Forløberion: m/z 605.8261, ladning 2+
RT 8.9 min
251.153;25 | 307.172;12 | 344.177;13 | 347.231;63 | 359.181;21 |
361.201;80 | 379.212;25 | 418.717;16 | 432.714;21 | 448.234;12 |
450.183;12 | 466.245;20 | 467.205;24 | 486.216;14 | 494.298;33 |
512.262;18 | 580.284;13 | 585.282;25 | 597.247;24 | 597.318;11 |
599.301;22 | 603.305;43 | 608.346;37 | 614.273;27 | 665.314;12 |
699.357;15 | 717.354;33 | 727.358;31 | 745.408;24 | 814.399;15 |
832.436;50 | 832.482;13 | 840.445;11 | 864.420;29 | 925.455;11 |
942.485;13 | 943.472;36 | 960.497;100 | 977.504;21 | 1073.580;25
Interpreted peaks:
* 347.23 = y3 +LSK
* 494.30 = y4 +F
* 608.35 = y5 +N
* 745.41 = y6 +H
* 832.44 = y7 +S
* 960.50 = y8 +Q
* 1073.58 = y9 +I
* 251.15 = b2 +HI
* 379.21 = b3 +Q
* 466.25 = b4 +S
* 603.31 = b5 +H
* 717.35 = b6 +N
* 359.18 = b6^2
* 864.42 = b7 +F
* 432.71 = b7^2
* 977.50 = b8 +L
* 942.49 = y8-H2O
* 943.47 = y8-NH3
* 361.20 = b3-H2O
* 448.23 = b4-H2O
* 597.32 = precursor-NH3^2
* 467.21 = int(QSHN)
* 486.22 = int(SHNF)
* 512.26 = int(HNFL)
Ranking:
1. HIQSHNFLSK (0.99)
Mods: none
Molecular formula: C54H83N17O15
Precursor mass error: +10.1 ppm
Matched intensity: 74%
Backbone bonds with an ion: 8 of 9
Observed mass: 1209.638 Da

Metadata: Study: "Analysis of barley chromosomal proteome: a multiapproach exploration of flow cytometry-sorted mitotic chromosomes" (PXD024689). Species: Hordeum vulgare. Sample details: strain: Morex. Digestion protease: trypsin. Acquired on maXis.